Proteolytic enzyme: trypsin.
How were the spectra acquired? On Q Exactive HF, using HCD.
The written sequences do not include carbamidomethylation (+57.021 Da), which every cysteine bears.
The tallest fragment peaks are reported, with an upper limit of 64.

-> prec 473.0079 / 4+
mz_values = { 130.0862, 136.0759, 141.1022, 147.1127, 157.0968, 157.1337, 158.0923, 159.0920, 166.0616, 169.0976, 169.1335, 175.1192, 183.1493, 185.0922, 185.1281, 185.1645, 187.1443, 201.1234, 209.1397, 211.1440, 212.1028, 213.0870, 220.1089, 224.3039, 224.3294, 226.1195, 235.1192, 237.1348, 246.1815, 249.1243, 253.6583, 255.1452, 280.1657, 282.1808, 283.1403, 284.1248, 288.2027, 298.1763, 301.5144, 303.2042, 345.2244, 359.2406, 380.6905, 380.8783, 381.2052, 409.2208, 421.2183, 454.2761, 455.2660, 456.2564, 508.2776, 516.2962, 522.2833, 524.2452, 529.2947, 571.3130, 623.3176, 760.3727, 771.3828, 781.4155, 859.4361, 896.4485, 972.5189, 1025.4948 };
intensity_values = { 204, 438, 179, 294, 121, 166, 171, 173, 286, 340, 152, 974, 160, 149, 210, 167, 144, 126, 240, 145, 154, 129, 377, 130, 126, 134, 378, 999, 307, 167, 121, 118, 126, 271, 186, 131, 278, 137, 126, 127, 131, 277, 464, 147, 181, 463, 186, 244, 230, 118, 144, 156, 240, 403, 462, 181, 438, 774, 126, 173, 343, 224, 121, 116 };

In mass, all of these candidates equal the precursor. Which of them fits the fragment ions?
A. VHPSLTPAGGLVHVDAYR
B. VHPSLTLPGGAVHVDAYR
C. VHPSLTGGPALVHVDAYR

Chosen: C (VHPSLTGGPALVHVDAYR). Matched b and y ions per candidate: 10 for A, 9 for B and 12 for C.

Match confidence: 99%
Peak identities: 136.0759 Y immonium | 141.1022 internal PA-CO | 157.0968 internal PS-CO | 157.1337 internal AL-CO | 158.0923 y1-NH3 | 169.0976 internal PA | 175.1192 y1 | 185.0922 internal PS | 185.1281 internal AL | 201.1234 internal SL | 209.1397 a2 | 212.1028 internal GGP | 226.1195 internal GPA | 235.1192 internal HP | 237.1348 b2 | 280.1657 internal PSL-H2O | 282.1808 internal PAL | 283.1403 internal GGPA | 298.1763 internal PSL | 380.6905 y6^2 | 380.8783 y10^3 | 409.2208 y3 | 421.2183 b4 | 516.2962 b5-H2O | 522.2833 y9^2 | 524.2452 y4 | 623.3176 y5 | 760.3727 y6 | 859.4361 y7 | 972.5189 y8